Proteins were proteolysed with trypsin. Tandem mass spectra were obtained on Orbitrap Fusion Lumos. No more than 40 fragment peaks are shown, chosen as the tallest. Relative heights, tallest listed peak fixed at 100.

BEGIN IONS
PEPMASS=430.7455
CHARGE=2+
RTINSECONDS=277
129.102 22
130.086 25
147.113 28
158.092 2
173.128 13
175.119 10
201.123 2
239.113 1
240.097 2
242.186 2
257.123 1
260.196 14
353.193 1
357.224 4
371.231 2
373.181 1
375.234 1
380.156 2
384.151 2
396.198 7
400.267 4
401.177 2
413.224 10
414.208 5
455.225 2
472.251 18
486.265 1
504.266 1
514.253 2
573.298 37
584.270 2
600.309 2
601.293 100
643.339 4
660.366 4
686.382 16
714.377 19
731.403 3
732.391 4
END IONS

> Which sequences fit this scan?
{"SIRDEIK": "near certain"}

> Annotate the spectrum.
y1 = 147.113, y2 = 260.196, y4 = 504.266, y5 = 660.366, b2 = 201.123, b3 = 357.224, b4 = 472.251, b5 = 601.293, b6 = 714.377, y1-H2O = 129.102, y1-NH3 = 130.086, y2-H2O = 242.186, y3-H2O = 371.231, y5-NH3 = 643.339, b4-NH3 = 455.225, b5-NH3 = 584.270, a2 = 173.128, a5 = 573.298, a6 = 686.382, internal RDE = 401.177

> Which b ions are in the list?
b2, b3, b4, b5 and b6.

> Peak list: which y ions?
y1, y2, y4 and y5.

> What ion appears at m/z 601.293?
It is b5 at m/z 601.293: the first 5 residues (SIRDE), charge 1+.